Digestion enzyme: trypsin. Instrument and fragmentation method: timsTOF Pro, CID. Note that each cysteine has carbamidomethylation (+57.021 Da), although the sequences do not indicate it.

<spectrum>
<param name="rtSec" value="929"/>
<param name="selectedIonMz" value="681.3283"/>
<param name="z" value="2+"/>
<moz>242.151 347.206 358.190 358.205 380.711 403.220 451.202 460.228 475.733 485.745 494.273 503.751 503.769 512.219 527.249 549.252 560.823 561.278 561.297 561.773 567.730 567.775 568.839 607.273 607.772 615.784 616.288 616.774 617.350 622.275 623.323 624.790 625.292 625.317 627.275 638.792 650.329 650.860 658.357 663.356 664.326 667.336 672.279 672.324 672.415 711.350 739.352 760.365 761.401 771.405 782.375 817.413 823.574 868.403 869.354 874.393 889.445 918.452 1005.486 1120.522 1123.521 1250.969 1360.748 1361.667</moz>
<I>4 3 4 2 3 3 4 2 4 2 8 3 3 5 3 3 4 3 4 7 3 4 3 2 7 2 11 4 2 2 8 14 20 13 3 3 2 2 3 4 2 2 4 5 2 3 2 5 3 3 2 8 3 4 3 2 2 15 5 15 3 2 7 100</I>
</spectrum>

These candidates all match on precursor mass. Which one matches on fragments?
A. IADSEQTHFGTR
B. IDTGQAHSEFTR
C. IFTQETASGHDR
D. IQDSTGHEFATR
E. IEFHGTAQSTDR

IQDSTGHEFATR, listed as D. Ion matches (b and y): 1 for A, 1 for B, 1 for C, 8 for D and 1 for E.

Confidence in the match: 0.99
Explained peaks: 242.151 is b2, 347.206 is y3, 494.273 is y4, 527.249 is b5-H2O, 615.784 is y11-H2O^2+, 616.288 is y11-NH3^2+, 623.323 is y5, 624.790 is y11^2+, 625.292 is y11^2+ M+1, 672.324 is precursor-H2O^2+, 711.350 is a7, 739.352 is b7, 817.413 is y7, 868.403 is b8, 918.452 is y8, 1005.486 is y9, 1120.522 is y10